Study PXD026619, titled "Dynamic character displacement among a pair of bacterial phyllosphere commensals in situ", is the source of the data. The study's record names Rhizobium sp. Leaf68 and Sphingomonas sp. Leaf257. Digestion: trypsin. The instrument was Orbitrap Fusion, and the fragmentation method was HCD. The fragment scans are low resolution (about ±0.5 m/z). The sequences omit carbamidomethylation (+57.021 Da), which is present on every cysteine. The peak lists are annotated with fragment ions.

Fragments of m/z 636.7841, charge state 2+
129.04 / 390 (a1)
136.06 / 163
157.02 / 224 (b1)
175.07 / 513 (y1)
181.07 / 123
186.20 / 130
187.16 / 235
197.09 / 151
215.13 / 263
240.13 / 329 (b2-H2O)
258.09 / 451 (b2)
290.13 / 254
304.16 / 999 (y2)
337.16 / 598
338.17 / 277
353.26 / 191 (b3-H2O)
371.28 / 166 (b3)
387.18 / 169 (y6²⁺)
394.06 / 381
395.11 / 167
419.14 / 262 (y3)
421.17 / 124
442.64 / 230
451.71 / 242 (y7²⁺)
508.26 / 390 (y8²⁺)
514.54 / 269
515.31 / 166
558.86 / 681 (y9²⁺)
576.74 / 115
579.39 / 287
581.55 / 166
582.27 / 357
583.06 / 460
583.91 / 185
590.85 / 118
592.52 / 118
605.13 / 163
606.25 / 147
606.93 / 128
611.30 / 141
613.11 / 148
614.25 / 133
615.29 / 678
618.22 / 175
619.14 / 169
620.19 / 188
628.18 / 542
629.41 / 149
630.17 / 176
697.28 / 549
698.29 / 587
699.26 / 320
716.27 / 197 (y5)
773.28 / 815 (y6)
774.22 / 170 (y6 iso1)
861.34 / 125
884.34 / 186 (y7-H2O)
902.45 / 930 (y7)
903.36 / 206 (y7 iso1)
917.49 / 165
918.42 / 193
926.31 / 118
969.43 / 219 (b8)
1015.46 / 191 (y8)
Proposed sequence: (+43.01)-ITIEGHCDER
Assignment confidence: 0.85
Other candidates: none of these, probability 0.15
Modified residues: carbamylation on the N-terminus | Elemental formula: C50H81N17O20S | Calculated monoisotopic mass: 1271.5564 Da | Intensity explained: 43% | Cleavages seen: 8 of 9 | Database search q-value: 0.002